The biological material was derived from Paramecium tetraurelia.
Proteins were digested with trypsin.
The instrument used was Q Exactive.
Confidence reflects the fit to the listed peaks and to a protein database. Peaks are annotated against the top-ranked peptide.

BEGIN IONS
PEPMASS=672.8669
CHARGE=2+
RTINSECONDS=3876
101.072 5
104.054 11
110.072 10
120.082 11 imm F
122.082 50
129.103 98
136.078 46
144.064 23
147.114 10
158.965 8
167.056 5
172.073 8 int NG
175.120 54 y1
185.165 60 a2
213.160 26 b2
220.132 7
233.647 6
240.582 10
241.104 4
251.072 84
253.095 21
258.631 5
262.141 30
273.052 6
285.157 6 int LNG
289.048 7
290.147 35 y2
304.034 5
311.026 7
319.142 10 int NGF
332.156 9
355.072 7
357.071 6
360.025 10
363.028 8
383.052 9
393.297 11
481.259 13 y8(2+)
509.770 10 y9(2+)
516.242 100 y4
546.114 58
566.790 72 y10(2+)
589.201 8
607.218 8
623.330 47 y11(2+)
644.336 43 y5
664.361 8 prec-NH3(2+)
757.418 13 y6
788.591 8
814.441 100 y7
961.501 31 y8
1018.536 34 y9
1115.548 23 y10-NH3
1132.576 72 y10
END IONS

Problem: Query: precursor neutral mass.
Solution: 1343.719 Da, obtained as 2 × (m/z − 1.00728).

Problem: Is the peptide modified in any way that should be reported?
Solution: Nope.

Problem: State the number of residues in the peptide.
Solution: The peptide is 12 residues long.

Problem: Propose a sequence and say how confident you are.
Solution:
  VLNGFGLKPEDR, 0.99

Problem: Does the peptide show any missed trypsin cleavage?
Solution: None.

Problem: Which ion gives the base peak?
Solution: The ion at m/z 516.242 is y4, corresponding to the last 4 residues (PEDR), charge 1+.

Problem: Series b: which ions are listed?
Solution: b2.

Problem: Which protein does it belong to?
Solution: UBC core domain-containing protein (GSPATT00031793001, A0BSP4), residues 645 to 656.